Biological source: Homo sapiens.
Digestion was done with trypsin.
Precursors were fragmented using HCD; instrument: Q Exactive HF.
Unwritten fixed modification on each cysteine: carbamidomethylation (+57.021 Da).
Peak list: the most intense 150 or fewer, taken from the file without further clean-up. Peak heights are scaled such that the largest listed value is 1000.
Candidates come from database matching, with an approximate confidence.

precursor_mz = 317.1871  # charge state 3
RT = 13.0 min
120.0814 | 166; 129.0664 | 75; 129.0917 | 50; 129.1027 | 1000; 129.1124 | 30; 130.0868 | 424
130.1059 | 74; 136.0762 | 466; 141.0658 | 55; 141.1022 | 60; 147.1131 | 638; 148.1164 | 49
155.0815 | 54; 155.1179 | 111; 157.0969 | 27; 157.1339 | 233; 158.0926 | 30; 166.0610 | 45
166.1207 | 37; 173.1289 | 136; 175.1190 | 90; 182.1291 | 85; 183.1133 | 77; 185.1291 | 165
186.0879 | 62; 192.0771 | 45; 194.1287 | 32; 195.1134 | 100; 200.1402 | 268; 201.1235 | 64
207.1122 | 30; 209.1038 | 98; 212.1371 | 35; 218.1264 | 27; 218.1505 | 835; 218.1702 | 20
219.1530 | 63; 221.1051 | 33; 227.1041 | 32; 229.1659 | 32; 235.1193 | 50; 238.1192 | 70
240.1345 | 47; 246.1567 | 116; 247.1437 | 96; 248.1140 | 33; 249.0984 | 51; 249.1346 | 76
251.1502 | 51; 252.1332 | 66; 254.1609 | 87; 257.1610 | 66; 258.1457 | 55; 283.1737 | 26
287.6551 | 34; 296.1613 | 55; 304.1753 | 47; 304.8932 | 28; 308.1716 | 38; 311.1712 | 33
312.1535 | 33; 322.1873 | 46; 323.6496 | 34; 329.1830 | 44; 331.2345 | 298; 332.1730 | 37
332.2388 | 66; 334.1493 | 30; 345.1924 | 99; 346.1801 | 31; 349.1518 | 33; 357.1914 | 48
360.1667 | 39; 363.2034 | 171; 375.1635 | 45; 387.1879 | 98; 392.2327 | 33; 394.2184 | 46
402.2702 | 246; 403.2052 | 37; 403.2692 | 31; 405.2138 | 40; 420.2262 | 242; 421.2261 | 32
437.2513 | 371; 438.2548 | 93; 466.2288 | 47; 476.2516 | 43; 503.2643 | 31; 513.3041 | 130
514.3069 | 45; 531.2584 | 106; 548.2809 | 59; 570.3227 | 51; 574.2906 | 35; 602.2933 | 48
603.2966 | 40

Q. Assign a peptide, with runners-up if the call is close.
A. KAYGQALAK (99%)

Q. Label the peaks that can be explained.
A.
m/z 129.1027: y1-H2O
m/z 130.0868: y1-NH3
m/z 130.1059: y1-H2O 13C
m/z 136.0762: immonium Y
m/z 147.1131: y1
m/z 148.1164: y1 13C
m/z 157.1339: internal-AL-CO
m/z 158.0926: internal-GQ-CO
m/z 166.1207: y3++
m/z 182.1291: b2-H2O
m/z 183.1133: b2-NH3
m/z 185.1291: internal-AL
m/z 186.0879: internal-GQ
m/z 200.1402: b2
m/z 201.1235: y2-NH3
m/z 218.1505: y2
m/z 219.1530: y2 13C
m/z 331.2345: y3
m/z 332.2388: y3 13C
m/z 345.1924: b3-H2O
m/z 346.1801: b3-NH3
m/z 349.1518: internal-YGQ
m/z 363.2034: b3
m/z 392.2327: a4
m/z 402.2702: y4
m/z 420.2262: b4
m/z 421.2261: b4 13C
m/z 513.3041: y5-NH3
m/z 514.3069: y5-NH3 13C
m/z 531.2584: b5-NH3
m/z 548.2809: b5
m/z 570.3227: y6-NH3
m/z 602.2933: b6-NH3
m/z 603.2966: b6-NH3 13C

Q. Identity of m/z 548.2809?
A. m/z 548.2809 is identified as b5, representing the first 5 residues (KAYGQ), charge 1+.

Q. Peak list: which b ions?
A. b2, b3, b4 and b5.

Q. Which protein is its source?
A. Transketolase (TKT, P29401), residues 319 to 327.

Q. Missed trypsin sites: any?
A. Yes, 1; the enzyme did not cut after K1.